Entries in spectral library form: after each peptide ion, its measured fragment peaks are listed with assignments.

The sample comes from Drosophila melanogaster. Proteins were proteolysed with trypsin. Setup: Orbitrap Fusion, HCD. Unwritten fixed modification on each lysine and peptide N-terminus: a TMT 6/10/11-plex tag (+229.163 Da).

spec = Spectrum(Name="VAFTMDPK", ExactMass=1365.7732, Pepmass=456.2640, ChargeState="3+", mz_values=[120.081, 157.097, 176.159, 185.092, 188.159, 201.069, 205.100, 219.079, 230.170, 233.095, 237.167, 242.159, 247.074, 277.162, 301.243, 301.696, 315.693, 324.207, 329.237, 343.214, 348.121, 359.248, 372.280, 376.274, 386.259, 400.274, 472.323, 473.327, 519.348, 547.342, 588.354, 604.364, 604.400, 620.395, 630.379, 648.390, 673.422, 751.435, 779.430, 894.457], intensity_values=[11, 3, 1, 2, 1, 2, 4, 1, 33, 2, 31, 4, 4, 5, 13, 2, 2, 1, 24, 1, 1, 1, 5, 58, 2, 55, 2, 100, 14, 53, 6, 10, 2, 10, 23, 36, 1, 1, 2, 4], label=["imm(F)", "", "", "", "", "", "int TM-CO", "int MD-CO", "tag ion", "int TM", "y2^2", "", "int MD", "", "a1", "", "", "", "b1", "", "int TMD", "y1-NH3", "a2", "y1", "", "b2", "", "y2", "a3", "b3", "y3", "", "", "a4", "b4-H2O", "b4", "", "a5", "b5", "b6"])
Chance of being right: 0.99